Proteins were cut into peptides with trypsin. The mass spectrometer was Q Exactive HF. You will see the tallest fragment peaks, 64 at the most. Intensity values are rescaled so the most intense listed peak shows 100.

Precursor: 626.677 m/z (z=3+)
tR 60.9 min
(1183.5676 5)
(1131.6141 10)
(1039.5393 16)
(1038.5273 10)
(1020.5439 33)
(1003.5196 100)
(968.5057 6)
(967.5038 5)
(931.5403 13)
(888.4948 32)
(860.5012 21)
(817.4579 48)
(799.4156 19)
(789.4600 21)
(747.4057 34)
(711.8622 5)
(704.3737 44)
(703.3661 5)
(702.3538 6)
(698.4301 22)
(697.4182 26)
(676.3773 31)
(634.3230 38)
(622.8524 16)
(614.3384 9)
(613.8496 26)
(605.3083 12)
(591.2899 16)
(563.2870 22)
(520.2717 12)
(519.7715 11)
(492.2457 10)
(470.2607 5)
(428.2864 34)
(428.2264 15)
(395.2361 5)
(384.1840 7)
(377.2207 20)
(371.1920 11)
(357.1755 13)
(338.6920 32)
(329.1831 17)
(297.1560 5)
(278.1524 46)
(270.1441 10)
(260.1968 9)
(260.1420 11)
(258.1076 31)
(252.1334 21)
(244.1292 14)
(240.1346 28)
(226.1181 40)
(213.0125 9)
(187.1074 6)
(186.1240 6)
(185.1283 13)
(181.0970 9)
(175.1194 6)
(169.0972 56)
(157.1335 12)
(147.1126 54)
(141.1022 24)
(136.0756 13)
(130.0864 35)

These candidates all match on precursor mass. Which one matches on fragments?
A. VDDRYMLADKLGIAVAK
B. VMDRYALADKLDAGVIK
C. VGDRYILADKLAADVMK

C. Match counts for b and y ions: 1 for A, 2 for B and 15 for C.

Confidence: almost certain
Labelled peaks: 1003.5196 b9 | 147.1126 y1 | 817.4579 b7 | 278.1524 y2 | 704.3737 b6 | 634.3230 y6 | 130.0864 y1-NH3 | 747.4057 y7 | 888.4948 b8 | 676.3773 a6 | 258.1076 internal-AAD | 613.8496 b11-H2O++ | 563.2870 y5 | 789.4600 a7 | 860.5012 a8 | 377.2207 y3 | 591.2899 b5 | 622.8524 b11++ | 428.2264 b4 | 244.1292 a3 | 185.1283 internal-LA | 357.1755 internal-AADV | 136.0756 imm Y | 157.1335 internal-LA-CO | 260.1420 y2-H2O | 371.1920 internal-LAAD | 492.2457 y4 | 1131.6141 b10 | 614.3384 b11-NH3++